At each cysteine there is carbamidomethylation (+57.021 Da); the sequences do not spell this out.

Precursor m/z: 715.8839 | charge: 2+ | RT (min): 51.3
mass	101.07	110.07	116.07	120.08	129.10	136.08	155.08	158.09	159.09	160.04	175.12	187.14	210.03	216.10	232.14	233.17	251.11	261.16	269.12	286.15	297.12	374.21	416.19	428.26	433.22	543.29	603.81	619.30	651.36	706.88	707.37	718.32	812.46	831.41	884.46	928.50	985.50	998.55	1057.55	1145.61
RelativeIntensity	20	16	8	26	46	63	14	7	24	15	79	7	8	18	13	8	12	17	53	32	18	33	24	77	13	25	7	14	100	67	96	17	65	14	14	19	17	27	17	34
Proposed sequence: ERFWPLVEQAR [high]
Calculated monoisotopic mass: 1429.7466 Da
Backbone bonds with an ion: 7 of 10
Source protein: Apolipoprotein E (NOP53, A0ABI7Y5R7)
Residues: 410-420
Organism: Felis catus
Peak identities:
175.12,y1
374.21,y3
812.46,y7
998.55,y8
1145.61,y9
651.36,y10++
286.15,b2
433.22,b3
619.30,b4
928.50,b7
1057.55,b8
158.09,y1-NH3
269.12,b2-NH3
416.19,b3-NH3
706.88,p-H2O++
707.37,p-NH3++
101.07,imm(Q)
120.08,imm(F)
159.09,imm(W)
Further peaks fit a co-eluting peptide: KACADATLSQITNNIDPVGR (3+), giving y2 232.14, y4 428.26, y5 543.29, b7 718.32, y8 884.46, y9 985.50

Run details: Sample origin: Felis catus. The sample: strain: domestic short hair; material: kidney; health: AA amyloidosis with renal failure; setting: animal shelter. Enzyme: trypsin. How were the spectra acquired? On Q Exactive, using HCD.